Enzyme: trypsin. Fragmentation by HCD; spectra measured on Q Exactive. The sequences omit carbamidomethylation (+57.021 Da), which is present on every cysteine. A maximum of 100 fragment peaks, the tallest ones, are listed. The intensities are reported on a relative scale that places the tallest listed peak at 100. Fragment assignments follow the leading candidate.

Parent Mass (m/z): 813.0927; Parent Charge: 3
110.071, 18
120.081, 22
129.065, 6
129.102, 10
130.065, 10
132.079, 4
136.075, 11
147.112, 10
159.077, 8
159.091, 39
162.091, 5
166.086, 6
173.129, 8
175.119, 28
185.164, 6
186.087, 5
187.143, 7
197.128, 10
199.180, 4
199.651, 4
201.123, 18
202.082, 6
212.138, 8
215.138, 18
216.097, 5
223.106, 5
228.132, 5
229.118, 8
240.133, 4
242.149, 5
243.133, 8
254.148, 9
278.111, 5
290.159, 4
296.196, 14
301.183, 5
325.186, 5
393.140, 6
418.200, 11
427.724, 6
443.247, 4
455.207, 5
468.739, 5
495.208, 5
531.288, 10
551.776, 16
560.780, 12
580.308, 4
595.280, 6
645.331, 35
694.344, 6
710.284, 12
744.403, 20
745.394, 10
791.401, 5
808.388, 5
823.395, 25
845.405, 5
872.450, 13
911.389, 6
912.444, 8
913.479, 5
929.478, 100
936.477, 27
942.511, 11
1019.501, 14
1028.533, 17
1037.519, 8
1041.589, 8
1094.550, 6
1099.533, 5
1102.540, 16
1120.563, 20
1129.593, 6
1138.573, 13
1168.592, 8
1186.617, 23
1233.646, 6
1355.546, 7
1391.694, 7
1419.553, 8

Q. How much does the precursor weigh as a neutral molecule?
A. First m/z − 1.00728, then × 3: 2436.256 Da.

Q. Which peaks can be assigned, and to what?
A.
m/z 110.07: imm H
m/z 159.08: internal GT
m/z 175.12: y1
m/z 186.09: internal GQ
m/z 187.14: internal LT-CO
m/z 197.13: internal LT-H2O
m/z 201.12: a2
m/z 215.14: internal LT
m/z 228.13: internal QV
m/z 229.12: b2
m/z 243.13: internal EI
m/z 418.20: y3
m/z 427.72: y7-H2O++
m/z 443.25: b4
m/z 468.74: b8++
m/z 531.29: y4
m/z 560.78: b10-H2O++
m/z 580.31: b5
m/z 645.33: y5
m/z 694.34: b6
m/z 744.40: y6
m/z 823.40: b7
m/z 872.45: y7
m/z 912.44: y8-NH3
m/z 929.48: y8
m/z 936.48: b8
m/z 1019.50: b9-H2O
m/z 1028.53: y9
m/z 1037.52: b9
m/z 1120.56: b10-H2O
m/z 1129.59: y10
m/z 1138.57: b10
m/z 1168.59: y11-H2O
m/z 1186.62: y11
m/z 1233.65: b11-H2O
m/z 1391.69: b13-H2O

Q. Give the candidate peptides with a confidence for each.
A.
- DLLTHNEITTIGTVGQVNINER [0.99]

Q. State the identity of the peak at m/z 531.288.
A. Identity of m/z 531.288: y4 - the last 4 residues (INER), charge 1+.

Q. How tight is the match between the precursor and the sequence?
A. m/z (calc) = 813.0942; error = -1.9 ppm.

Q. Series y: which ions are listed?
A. y1, y3, y4, y5, y6, y7, y8, y9, y10 and y11.